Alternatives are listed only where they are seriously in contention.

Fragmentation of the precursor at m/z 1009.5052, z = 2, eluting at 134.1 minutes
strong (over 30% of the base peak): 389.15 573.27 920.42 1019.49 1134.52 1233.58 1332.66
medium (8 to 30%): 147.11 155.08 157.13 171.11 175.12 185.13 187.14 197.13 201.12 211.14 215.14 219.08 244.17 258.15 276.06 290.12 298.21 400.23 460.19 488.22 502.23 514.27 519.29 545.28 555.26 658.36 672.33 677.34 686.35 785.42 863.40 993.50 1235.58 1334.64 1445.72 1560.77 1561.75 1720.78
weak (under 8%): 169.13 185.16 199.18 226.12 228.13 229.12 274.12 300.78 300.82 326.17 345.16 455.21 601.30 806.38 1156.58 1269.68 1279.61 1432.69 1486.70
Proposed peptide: LALC[+57.0215]DIVVDVGGEYNPQR
Confidence: 99%
Mods: carbamidomethylation on C4
Molecular formula: C87H140N24O29S
Calculated mass: 2016.9939 Da
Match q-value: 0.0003
Observed mass: 2016.996 Da
Fragment annotation: 157.13: a2, 175.12: y1, 185.13: b2, 201.12: internal DI-CO, 226.12: internal PQ, 229.12: internal DI, 274.12: internal LC[+57.0215], 276.06: internal C[+57.0215]D, 298.21: b3, 345.16: internal ALC[+57.0215], 389.15: internal LC[+57.0215]D, 400.23: y3, 460.19: internal ALC[+57.0215]D, 488.22: internal C[+57.0215]DIV, 514.27: y4, 545.28: a5, 555.26: b5-H2O, 573.27: b5, 658.36: a6, 677.34: y5, 686.35: b6, 785.42: b7, 806.38: y6, 863.40: y7, 920.42: y8, 1019.49: y9, 1134.52: y10, 1233.58: y11, 1332.66: y12, 1560.77: y14

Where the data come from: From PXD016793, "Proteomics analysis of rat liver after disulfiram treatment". The sample was taken from Rattus norvegicus. Experimental condition: strain: Sprague-Dawley; material: liver; treatment: none (standard diet alone); dose: 0 mg/kg body weight; medium: standard diet; time: 12 weeks. enzyme=trypsin. The instrument was Q Exactive, and the fragmentation method was HCD.